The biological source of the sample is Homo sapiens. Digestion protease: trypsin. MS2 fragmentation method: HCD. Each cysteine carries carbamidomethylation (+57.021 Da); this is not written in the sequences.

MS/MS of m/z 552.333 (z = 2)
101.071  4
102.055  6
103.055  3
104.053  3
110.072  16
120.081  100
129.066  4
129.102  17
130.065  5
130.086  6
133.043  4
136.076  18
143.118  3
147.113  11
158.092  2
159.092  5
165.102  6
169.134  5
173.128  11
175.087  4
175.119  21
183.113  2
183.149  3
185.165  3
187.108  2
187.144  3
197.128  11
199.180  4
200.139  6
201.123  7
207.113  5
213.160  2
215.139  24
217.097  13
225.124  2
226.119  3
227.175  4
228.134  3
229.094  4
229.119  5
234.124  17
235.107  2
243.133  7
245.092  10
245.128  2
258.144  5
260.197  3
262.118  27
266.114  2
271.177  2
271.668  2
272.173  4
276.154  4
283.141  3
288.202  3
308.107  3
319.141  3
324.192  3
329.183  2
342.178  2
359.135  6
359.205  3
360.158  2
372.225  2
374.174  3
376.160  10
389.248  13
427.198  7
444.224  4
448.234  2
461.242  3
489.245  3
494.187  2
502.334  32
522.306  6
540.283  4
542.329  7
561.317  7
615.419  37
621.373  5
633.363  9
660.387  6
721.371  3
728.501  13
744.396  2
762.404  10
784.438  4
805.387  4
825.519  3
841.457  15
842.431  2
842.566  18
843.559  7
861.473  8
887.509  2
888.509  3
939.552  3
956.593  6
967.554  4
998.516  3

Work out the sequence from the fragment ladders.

The precursor's neutral mass is 1102.651 Da, given m/z 552.333 and charge 2+.

Reading from the C-terminal end, the y series starts at water plus a proton (19.018):
y1 175.119: +156.101 = R
y2 288.202: +113.083 = L/I
y3 389.248: +101.046 = T
y4 502.334: +113.086 = L/I
y5 615.419: +113.085 = L/I
y6 728.501: +113.082 = L/I
y8 956.593: +228.092 = perhaps D + L/I, or E + V, or M + P, or N + N (order unknown)
Spacing between the final y ion and MH+: 147.07 = F

Here is the b series, read from the N-terminus and starting from a proton (1.007):
b2 262.118: +261.111 = perhaps F + N (order unknown)
b3 376.160: +114.042 = N
b4 489.245: +113.085 = L/I

Given the precursor mass, the b ion at 262.118 and the y ion at 956.593 break bonds that are 114.04 apart: N

The spectrum matches FNNLIITIR, whose calculated mass is 1102.650 Da. Caveat: nothing in these steps tells L from I.

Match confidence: very strong, 99%
Matched peaks: [(120.081, "imm. F"), (158.092, "y1-NH3"), (175.119, "y1"), (187.144, "internal IT-CO"), (197.128, "internal IT-H2O"), (199.180, "internal LI-CO"), (200.139, "internal NL-CO"), (215.139, "internal IT"), (227.175, "internal LI"), (228.134, "internal NL"), (229.094, "internal NN"), (234.124, "a2"), (245.092, "b2-NH3"), (262.118, "b2"), (271.177, "y2-NH3"), (288.202, "y2"), (342.178, "internal NNL"), (359.135, "b3-NH3"), (372.225, "y3-NH3"), (376.160, "b3"), (389.248, "y3"), (489.245, "b4"), (502.334, "y4"), (615.419, "y5"), (728.501, "y6"), (825.519, "y7-NH3"), (939.552, "y8-NH3"), (956.593, "y8")]